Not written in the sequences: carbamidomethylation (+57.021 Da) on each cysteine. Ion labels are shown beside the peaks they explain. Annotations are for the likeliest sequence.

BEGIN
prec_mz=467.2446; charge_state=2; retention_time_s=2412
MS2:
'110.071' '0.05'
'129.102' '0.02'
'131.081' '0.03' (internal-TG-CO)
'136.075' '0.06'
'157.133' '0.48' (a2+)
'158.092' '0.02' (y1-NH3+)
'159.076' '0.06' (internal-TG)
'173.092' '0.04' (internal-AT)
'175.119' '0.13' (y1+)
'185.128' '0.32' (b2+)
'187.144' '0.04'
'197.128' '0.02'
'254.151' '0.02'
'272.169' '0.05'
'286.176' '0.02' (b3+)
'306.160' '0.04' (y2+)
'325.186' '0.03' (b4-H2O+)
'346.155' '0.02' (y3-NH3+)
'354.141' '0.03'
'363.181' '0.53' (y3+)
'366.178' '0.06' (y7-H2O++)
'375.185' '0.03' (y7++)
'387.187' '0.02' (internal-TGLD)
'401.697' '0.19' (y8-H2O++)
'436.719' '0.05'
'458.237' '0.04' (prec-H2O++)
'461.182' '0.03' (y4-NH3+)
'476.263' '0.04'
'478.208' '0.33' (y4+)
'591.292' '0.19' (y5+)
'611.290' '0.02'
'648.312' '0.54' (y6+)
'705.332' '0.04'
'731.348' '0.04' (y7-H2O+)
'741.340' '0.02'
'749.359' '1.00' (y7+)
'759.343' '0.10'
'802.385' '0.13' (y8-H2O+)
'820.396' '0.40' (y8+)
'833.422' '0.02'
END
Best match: LATGLDGMR
Probability correct: 99%
Cleavages seen: 8 of 8
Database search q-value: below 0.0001

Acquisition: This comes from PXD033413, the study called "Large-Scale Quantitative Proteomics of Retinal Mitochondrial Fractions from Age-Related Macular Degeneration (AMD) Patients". The sample originates from Homo sapiens. Sample details: material: retinal pigment epithelium, organelle-enriched fraction; clinical group: no AMD (Minnesota Grading System stage 1). Peptides were generated by digestion with trypsin. Analysis was carried out on Orbitrap Fusion Lumos.